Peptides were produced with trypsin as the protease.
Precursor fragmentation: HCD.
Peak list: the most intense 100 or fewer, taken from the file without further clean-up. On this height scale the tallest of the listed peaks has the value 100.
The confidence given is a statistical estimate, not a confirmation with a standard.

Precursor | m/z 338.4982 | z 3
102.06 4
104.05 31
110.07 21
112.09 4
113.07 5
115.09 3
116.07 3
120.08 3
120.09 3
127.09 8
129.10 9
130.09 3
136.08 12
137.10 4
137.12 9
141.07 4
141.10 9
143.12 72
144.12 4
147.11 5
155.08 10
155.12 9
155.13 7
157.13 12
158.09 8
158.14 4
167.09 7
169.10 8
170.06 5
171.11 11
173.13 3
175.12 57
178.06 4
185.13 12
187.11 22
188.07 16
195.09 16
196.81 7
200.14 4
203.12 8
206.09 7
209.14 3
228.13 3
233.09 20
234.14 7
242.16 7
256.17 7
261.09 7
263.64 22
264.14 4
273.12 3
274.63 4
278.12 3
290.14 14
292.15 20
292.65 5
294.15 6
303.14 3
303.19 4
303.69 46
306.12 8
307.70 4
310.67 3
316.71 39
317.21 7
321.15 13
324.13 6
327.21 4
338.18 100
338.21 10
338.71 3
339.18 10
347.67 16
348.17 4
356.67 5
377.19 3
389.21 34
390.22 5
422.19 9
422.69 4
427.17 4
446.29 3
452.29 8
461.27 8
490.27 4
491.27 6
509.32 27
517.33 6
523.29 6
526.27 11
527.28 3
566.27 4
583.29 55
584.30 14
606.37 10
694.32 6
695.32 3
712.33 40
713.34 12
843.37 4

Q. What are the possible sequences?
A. AVMEGHVDR - high, 99%

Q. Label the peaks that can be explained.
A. 102.06: immonium E; 104.05: immonium M; 110.07: immonium H; 112.09: immonium R-NH3; 143.12: a2; 144.12: a2 isotope; 158.09: y1-NH3; 167.09: internal GH-CO; 171.11: b2; 175.12: y1; 195.09: internal GH; 233.09: internal ME-CO; 261.09: internal ME; 263.64: y4^2; 264.14: y4^2 isotope; 273.12: y2-NH3; 290.14: y2; 292.15: y5^2; 292.65: y5^2 isotope; 294.15: internal GHV; 306.12: internal EGH-H2O; 324.13: internal EGH; 347.67: y6-H2O^2; 348.17: y6-H2O^2 isotope; 356.67: y6^2; 389.21: y3; 390.22: y3 isotope; 422.19: y7^2; 422.69: y7^2 isotope; 526.27: y4; 527.28: y4 isotope; 566.27: y5-NH3; 583.29: y5; 584.30: y5 isotope; 694.32: y6-H2O; 695.32: y6-H2O isotope; 712.33: y6; 713.34: y6 isotope; 843.37: y7

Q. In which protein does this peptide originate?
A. SUMO-interacting motif-containing protein 1 (SIMC1, Q8NDZ2), residues 88 to 96.

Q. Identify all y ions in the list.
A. y1, y2, y3, y4, y5, y6 and y7.

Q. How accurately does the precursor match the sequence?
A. The calculated m/z comes out at 338.4993, for an error of -3.2 ppm.